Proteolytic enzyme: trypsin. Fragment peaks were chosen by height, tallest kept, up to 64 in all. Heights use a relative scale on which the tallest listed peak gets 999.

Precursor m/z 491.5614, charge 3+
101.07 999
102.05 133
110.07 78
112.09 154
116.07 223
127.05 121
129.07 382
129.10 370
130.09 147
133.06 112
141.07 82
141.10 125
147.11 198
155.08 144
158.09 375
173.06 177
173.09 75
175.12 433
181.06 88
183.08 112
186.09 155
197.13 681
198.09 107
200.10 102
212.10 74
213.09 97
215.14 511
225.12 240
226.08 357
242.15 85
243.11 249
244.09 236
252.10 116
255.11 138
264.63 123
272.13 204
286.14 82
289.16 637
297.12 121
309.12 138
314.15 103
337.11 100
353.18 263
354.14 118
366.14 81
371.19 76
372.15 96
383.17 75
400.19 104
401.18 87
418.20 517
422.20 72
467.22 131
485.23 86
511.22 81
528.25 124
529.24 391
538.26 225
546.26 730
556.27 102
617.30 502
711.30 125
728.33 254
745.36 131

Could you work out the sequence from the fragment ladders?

With m/z 491.5614 and charge 3+, the precursor has a neutral mass of 1471.662 Da.

With water plus a proton (19.018) as the starting point, the y ladder from the C-terminus reads:
y1 175.12: +156.10 = R
y2 289.16: +114.04 = N
y3 418.20: +129.04 = E
y4 546.26: +128.06 = Q
y5 617.30: +71.04 = A
y6 745.36: +128.06 = Q
From the last y ion to the intact peptide (MH+): 727.31 = a gap, not read here

Starting from a proton (1.007), the b series reads from the N-terminus:
b ion 371.19: +370.18 = a gap, not read here
b ion 485.23: +114.04 = N
b ion 556.27: +71.04 = A

b 556.27 plus y 745.36 differs from the neutral mass plus two protons by 172.05 = possibly D + G (order not shown)

These singly charged ions give only part of the sequence: <370.18>NA<172.05>QAQENR.

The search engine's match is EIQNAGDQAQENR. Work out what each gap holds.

The gap of 370.18 is EIQ, calculated 370.185.
The gap of 172.05 is GD, calculated 172.048.
The whole peptide comes to 1471.665 Da, against 1471.662 measured.

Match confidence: near certain
Fragment matches:
101.07	Q immonium
546.26	y4
289.16	y2
418.20	y3
215.14	a2
617.30	y5
175.12	y1
529.24	y4-NH3
129.07	int. AG
158.09	y1-NH3
353.18	b3-H2O
243.11	int. QN
225.12	b2-H2O
244.09	int. DQ
538.26	b5-H2O
272.13	y2-NH3
173.06	int. GD
186.09	int. NA
112.09	R-NH3 immonium
102.05	a1
467.22	b4-H2O
745.36	y6
528.25	y4-H2O
264.63	y4-H2O(2+)
354.14	int. QEN-H2O
400.19	y3-H2O
314.15	int. QNA
200.10	int. QA
556.27	b5
372.15	int. QEN
401.18	y3-NH3
485.23	b4
242.15	int. IQ
371.19	b3